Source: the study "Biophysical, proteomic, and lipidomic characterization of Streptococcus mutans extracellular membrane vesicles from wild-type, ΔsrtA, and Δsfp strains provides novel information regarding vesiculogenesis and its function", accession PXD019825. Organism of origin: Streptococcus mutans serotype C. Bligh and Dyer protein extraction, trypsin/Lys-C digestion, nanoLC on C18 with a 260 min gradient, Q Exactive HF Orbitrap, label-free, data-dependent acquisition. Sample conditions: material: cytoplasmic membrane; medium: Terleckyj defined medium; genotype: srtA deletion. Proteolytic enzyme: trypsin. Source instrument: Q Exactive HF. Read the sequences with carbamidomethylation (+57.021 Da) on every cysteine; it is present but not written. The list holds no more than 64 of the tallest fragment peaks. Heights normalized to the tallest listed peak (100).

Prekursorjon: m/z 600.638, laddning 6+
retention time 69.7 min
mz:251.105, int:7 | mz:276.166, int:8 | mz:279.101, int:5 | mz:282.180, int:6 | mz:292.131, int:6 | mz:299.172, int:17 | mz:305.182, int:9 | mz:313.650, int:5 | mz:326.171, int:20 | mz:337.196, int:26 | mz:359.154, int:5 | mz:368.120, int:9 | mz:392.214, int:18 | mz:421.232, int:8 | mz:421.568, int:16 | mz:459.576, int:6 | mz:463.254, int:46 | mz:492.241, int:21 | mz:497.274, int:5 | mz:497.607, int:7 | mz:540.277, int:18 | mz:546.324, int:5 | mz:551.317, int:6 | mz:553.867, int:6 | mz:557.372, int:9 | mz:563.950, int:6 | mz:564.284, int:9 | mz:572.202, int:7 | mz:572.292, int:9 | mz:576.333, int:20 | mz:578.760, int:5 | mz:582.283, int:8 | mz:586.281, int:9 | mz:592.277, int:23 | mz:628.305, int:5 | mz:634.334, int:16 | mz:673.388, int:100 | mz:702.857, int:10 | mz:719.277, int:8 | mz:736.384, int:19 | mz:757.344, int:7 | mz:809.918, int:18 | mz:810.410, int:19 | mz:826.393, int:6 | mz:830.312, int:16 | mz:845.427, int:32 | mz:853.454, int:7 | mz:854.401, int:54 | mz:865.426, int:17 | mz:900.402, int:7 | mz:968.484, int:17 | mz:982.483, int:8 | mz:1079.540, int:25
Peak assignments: y(3) = 305.18, y(4) = 392.21, y(5) = 463.25, y(6) = 576.33, y(7) = 673.39, y(7)(2+) = 337.20, y(12)(2+) = 634.33, y(14)(2+) = 736.38, y(15)(2+) = 809.92, b(5)(2+) = 313.65, b(7) = 854.40, b(9) = 1079.54, b(9)(2+) = 540.28, b(12)(2+) = 702.86, b(15)(2+) = 845.43, b(15)(3+) = 563.95, b(23)(3+) = 900.40, y(16)-NH3(2+) = 865.43, b(17)-NH3(2+) = 982.48, PIA internal = 282.18, YQ internal = 292.13, VEP internal = 326.17, HDD internal = 368.12, PKPID internal = 551.32, b(15)(3+) iso1 = 564.28
Ranking:
1. PENERVEPKPIDIGDYQFGFHDDVKPIASTGK [very likely]
PTMs: none
Elemental formula: C161H244N42O52
Monoisotopic mass: 3597.7740 Da
Share of listed intensity explained: 65%
Cleavages seen: 14 of 31
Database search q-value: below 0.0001
Protein match: Fe-S cluster assembly protein SufB (sufB, A0AAX1K1K6)
Position in protein: 2-33
Protein's organism: Streptococcus mutans
Observed mass: 3597.784 Da
Stretches of unproven order: P1-R5, V6-E7, P8-K9, P10-D12, I13-D15, Y16-Q17, G19-F20, H21-D23, V24-K25, T30-K32